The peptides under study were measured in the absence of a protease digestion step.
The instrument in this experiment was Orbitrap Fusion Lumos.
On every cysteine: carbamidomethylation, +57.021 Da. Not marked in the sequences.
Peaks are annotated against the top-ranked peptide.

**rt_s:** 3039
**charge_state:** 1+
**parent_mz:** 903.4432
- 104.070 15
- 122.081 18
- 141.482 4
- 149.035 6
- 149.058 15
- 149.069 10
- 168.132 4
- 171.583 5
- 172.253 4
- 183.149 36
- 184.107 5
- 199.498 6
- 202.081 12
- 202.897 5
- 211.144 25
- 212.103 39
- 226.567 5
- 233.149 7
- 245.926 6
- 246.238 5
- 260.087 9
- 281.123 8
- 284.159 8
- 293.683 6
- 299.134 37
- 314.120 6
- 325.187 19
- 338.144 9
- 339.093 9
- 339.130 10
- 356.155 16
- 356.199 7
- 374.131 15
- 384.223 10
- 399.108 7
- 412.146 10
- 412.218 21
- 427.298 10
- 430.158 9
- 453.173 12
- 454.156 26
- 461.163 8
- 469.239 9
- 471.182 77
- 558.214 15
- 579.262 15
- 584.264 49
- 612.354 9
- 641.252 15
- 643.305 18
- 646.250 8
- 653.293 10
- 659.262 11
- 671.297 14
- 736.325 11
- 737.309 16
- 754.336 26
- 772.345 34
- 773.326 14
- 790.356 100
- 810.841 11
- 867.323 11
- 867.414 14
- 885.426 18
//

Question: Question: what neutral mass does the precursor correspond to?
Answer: 902.436 Da, the result of (m/z minus 1.00728) times 1.

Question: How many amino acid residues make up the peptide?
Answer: Peptide length = 9 residues.

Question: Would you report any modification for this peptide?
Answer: No.

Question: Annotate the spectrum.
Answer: y2 +TL 233.149, y6 579.262, y8 +PN 790.356, b2 +LP 211.144, b3 +N 325.187, b4 +S 412.218, b5 +G 469.239, b6 +D 584.264, b7 +S 671.297, b8 +T 772.345, y8-NH3 773.326, b7-H2O 653.293, b8-H2O 754.336, a2 183.149, a4 384.223, a7 643.305, prec-H2O 885.426, internal-SGD 260.087, internal-PNS-H2O 281.123, internal-PNS 299.134, internal-PNSG 356.155, internal-NSGD 374.131, internal-PNSGD 471.182, internal-PNSGDS 558.214

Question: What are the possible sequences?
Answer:
  LPNSGDSTL	0.99

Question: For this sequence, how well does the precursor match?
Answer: A theoretical m/z of 903.4418 puts the error at +1.5 ppm.